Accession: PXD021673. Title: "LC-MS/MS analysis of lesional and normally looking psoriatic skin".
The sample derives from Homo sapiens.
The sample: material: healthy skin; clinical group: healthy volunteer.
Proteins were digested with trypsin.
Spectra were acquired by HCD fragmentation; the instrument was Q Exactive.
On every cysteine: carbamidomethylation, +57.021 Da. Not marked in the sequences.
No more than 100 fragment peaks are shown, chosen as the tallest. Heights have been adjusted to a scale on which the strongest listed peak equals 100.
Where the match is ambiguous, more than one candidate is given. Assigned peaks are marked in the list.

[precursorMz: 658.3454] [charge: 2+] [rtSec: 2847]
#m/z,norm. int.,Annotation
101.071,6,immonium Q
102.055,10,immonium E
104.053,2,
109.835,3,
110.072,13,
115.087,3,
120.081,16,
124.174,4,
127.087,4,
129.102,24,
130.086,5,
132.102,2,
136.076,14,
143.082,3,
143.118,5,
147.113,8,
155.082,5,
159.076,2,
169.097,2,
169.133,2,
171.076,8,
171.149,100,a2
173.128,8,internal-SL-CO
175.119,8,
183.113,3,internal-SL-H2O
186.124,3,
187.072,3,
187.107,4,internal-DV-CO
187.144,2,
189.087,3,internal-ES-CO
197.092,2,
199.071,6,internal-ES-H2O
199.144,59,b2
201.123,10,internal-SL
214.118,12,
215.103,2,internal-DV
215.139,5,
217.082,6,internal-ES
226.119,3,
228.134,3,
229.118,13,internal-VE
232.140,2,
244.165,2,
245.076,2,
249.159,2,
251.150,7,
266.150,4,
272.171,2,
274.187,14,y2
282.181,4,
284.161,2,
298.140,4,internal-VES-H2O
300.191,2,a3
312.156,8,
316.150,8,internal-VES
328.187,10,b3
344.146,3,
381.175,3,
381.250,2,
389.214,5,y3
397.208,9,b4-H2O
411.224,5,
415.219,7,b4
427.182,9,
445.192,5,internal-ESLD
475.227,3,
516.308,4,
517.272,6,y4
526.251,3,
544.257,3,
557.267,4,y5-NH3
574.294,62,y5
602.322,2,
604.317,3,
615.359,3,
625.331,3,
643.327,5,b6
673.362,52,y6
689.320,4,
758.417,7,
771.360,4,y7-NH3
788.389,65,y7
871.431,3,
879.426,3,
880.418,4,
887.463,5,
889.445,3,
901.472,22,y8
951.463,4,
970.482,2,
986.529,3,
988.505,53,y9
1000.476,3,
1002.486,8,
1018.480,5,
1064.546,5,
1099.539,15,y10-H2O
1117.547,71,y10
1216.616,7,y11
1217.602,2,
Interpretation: VVESLDVGQDRV
Assignment confidence: near certain, 99%
Molecular formula: C55H94N16O21; Cleavages seen: 10 of 11; Protein: Collagen alpha-3(VI) chain (COL6A3, P12111); Position in protein: 1054-1065; Protein's organism: Homo sapiens; Measured neutral mass: 1314.676 Da; Termini: one end was not made by the enzyme; Order taken from the database: R11-V12